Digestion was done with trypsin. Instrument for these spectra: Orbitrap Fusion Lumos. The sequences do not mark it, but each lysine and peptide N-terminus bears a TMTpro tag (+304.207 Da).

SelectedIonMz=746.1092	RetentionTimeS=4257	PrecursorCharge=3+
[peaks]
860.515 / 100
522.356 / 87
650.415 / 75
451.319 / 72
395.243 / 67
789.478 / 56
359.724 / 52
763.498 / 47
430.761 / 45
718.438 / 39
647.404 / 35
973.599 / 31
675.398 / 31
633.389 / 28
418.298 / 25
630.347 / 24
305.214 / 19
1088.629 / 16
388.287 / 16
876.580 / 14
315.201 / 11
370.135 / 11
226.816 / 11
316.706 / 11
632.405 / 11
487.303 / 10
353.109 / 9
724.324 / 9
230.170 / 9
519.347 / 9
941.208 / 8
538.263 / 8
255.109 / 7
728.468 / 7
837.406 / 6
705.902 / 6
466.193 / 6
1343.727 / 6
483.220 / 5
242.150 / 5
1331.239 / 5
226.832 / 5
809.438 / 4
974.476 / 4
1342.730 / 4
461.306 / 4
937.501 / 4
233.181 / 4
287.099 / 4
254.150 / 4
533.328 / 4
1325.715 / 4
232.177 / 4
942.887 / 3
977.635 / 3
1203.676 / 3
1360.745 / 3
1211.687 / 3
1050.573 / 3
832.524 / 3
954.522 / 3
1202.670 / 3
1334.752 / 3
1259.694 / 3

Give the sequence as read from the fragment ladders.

Precursor m/z = 746.1092, charge = 3+, neutral mass = 2235.306 Da.

From a start of water plus a proton (19.018), the y ions read from the C-terminal end:
y1 451.319: +432.301 = K(+304.21)
y2 522.356: +71.037 = A
y3 650.415: +128.059 = Q
y4 763.498: +113.083 = L/I
y5 876.580: +113.082 = L/I
y6 977.635: +101.055 = T
From the final y ion to the whole peptide (MH+): 1258.68 = residues left unassigned

b series, N-terminal end first, starting from the mass of a proton (1.007):
b1 418.298: +417.291 = L/I with the terminal +304.21
b2 519.347: +101.049 = T
b3 647.404: +128.057 = Q
b4 718.438: +71.034 = A
b5 789.478: +71.040 = A
b6 860.515: +71.037 = A
b7 973.599: +113.084 = L/I
b8 1088.629: +115.030 = D
b9 1202.670: +114.041 = N
b10 1259.694: +57.024 = G
b11 1360.745: +101.051 = T

The peptide matched here is ITQAAAIDNGTLIQAK; its mass is calculated as 2235.308 Da. Telling L from I takes more than these masses.

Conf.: very high
Assigned peaks: b6 at 860.515, y2 at 522.356, y3 at 650.415, y1 at 451.319, b5 at 789.478, y4 at 763.498, b4 at 718.438, b3 at 647.404, b7 at 973.599, y3-NH3 at 633.389, b1 at 418.298, whole tag at 305.214, b8 at 1088.629, y5 at 876.580, y3-H2O at 632.405, b2 at 519.347, b11-H2O iso1 at 1343.727, int. IQ at 242.150, b11-H2O at 1342.730, int. DNG at 287.099, y6 at 977.635, b9 iso1 at 1203.676, b11 at 1360.745, a6 at 832.524, b9 at 1202.670, b10 at 1259.694